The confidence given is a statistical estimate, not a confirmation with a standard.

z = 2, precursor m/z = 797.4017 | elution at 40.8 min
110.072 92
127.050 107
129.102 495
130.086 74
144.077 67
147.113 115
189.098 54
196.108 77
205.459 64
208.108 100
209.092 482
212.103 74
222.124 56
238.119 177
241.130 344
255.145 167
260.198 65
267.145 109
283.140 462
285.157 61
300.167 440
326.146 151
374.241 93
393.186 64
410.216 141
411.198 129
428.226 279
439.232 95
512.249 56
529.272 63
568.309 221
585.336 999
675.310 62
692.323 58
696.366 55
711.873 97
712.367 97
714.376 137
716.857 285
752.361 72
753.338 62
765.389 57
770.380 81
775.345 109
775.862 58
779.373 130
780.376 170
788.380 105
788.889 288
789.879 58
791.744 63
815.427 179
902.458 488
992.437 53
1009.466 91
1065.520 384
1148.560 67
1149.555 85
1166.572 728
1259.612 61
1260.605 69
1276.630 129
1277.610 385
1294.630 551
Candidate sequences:
1) [Carbamidomethyl]-NKQTYSTEPNNLK	85%
PTMs: carbamidomethylation on the N-terminus | Formula: C67H108N20O25 | Theoretical neutral mass: 1592.7794 Da | Matched intensity: 70% | Bonds covered: 11 of 12 | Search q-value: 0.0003 | Protein: Large ribosomal subunit protein eL28 (RPL28, P46779) | Species: Homo sapiens | Precursor neutral mass: 1592.789 Da
What each peak is:
129.102 → y1-H2O
130.086 → y1-NH3
144.077 → a1
147.113 → y1
212.103 → int(PN)
260.198 → y2
283.140 → b2-NH3
300.167 → b2
326.146 → int(PNN)
374.241 → y3
410.216 → b3-H2O
411.198 → b3-NH3
428.226 → b3
439.232 → int(PNNL)
512.249 → b4-NH3
529.272 → b4
568.309 → y5-NH3
585.336 → y5
675.310 → b5-NH3
696.366 → y6-H2O
711.873 → y12++
714.376 → y6
779.373 → b6
788.889 → parent-NH3++
815.427 → y7
902.458 → y8
992.437 → b8-NH3
1009.466 → b8
1065.520 → y9
1148.560 → y10-H2O
1149.555 → y10-NH3
1166.572 → y10
1276.630 → y11-H2O
1277.610 → y11-NH3
1294.630 → y11

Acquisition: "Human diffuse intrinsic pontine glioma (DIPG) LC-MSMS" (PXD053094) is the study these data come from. The sample was sourced from Homo sapiens. Conditions of this sample: material: anti-Flag immunoprecipitate from whole-cell lysate; extract: Flag affinity pull-down, SDS-PAGE gel bands. The digest was prepared with trypsin. Tandem mass spectra were obtained on Q Exactive HF by means of HCD fragmentation.